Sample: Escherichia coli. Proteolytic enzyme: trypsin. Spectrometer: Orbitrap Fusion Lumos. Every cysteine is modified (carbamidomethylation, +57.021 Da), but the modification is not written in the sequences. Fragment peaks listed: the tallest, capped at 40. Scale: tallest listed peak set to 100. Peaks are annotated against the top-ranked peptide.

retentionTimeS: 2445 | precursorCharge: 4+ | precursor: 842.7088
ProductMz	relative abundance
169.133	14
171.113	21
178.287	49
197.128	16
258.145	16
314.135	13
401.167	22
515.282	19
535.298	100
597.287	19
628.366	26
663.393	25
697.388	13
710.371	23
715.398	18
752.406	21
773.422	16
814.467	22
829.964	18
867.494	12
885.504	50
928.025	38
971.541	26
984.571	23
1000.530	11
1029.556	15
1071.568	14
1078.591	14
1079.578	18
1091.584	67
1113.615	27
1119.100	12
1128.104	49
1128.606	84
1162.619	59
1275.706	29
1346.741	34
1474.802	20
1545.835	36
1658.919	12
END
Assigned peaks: 535.298 = y5; 663.393 = y6; 1091.584 = y10; 1162.619 = y11; 1275.706 = y12; 1346.741 = y13; 1474.802 = y14; 1545.835 = y15; 773.422 = y15++; 1658.919 = y16; 829.964 = y16++; 928.025 = y18++; 971.541 = y19++; 1079.578 = y21++; 1128.104 = y22++; 752.406 = y22+++; 515.282 = b5; 258.145 = b5++; 628.366 = b6; 715.398 = b7; 814.467 = b8; 885.504 = b9; 984.571 = b10; 1113.615 = b11; 1119.100 = y22-H2O++; 697.388 = b7-H2O; 867.494 = b9-H2O; 169.133 = int. PV-CO; 171.113 = int. VA; 197.128 = int. PV; 314.135 = int. PTD; 401.167 = int. PTDS; 597.287 = int. PTDSPV; 1128.606 = y22++ M+1
Candidate: GKTDLISVAVEPTDSPVIAQALAGEEIKPGPHK (confidence 99%)
Explained intensity: 89%
Species: Escherichia coli
Order taken from the database: G1-L5, T13-D14, P16-V17, G24-I27, P29-K33